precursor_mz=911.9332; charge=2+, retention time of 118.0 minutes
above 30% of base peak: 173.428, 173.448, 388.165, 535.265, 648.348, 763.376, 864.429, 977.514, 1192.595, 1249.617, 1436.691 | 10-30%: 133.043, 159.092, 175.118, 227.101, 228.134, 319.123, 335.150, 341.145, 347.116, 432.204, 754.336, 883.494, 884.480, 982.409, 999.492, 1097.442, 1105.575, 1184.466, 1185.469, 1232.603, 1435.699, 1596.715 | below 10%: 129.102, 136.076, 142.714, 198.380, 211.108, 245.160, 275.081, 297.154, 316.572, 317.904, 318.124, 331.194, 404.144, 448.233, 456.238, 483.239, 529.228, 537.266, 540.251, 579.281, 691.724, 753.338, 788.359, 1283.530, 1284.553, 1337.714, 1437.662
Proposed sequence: LNC(+57.02)WGSQLTDISIC(+57.02)R 99%
PTMs: carbamidomethylation on C3 and carbamidomethylation on C14
Chemical formula: C76H123N23O25S2
Mass error: +0.9 ppm
Cleavages seen: 13 of 14
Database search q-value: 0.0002
Source protein: Cilia- and flagella-associated protein 410 (Cfap410, Q8C6G1)
Protein positions: 23-37
Organism: Mus musculus
Measured neutral mass: 1821.852 Da
Fragment ions: 1249.617 y11, 535.265 y4, 864.429 y7, 648.348 y5, 388.165 b3, 977.514 y8, 1436.691 y12 M+1, 763.376 y6, 1192.595 y10, 1435.699 y12, 319.123 internal C(+57.02)W-CO, 228.134 b2, 335.150 y2, 1105.575 y9, 175.118 y1, 133.043 immonium C(cam), 1232.603 y11-NH3, 159.092 immonium W, 347.116 internal C(+57.02)W, 318.124 y2-NH3, 275.081 internal NC(+57.02), 448.233 y3, 211.108 b2-NH3

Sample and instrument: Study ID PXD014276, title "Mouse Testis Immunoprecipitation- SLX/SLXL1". Sample: Mus musculus. Testis lysate IP with SLX/SLXL1 antibody on protein A Dynabeads, on-bead trypsin digestion, C18 desalting, nano LC (C18 50 cm, 180 min gradient), Orbitrap Fusion, data-dependent CID. Conditions of this sample: material: testis lysate; treatment: SLX/SLXL1 antibody immunoprecipitation. The enzyme used for digestion was trypsin. Spectra were acquired by HCD fragmentation.